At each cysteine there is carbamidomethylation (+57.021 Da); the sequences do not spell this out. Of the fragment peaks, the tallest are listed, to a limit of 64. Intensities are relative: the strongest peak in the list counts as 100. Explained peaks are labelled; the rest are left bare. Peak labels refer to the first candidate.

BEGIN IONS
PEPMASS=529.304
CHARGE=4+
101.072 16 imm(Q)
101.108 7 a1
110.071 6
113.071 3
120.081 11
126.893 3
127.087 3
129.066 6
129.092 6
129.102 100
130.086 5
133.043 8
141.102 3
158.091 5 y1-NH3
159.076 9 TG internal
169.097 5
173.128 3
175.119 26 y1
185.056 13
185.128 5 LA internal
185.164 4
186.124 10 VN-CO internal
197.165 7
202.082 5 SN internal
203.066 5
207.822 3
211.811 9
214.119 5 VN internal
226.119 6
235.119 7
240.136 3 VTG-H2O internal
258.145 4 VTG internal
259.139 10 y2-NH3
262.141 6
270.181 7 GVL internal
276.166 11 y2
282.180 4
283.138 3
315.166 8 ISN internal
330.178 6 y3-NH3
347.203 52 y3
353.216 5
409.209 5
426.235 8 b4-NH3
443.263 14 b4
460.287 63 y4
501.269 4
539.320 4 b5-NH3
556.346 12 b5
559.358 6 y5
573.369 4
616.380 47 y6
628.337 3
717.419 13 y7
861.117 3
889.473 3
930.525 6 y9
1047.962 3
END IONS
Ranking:
1. KISNLQTGDKVNVTGVLATR | 99%
Chemical formula: C90H160N28O30
Theoretical neutral mass: 2113.1855 Da
Intensity explained: 58%
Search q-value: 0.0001
Protein match: Hypothetical lipoprotein (H16_B2304, Q0JYT8)
Location: 128-147
Residues whose order the peaks leave open: K1-N4, Q6-V11, N12-V13

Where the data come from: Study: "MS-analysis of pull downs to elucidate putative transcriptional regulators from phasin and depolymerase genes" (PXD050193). Material from Cupriavidus necator H16 was analysed. Sample conditions: strain: Re2058/pCB113 (derived from H16); material: promoter pull-down eluate from crude protein extract; medium: mineral salts medium with canola oil and urea; treatment: promoter DNA pull-down. Digestion was done with trypsin. Instrument: Q Exactive HF. Fragments with a clear isotope pattern were recalculated as singly charged ions.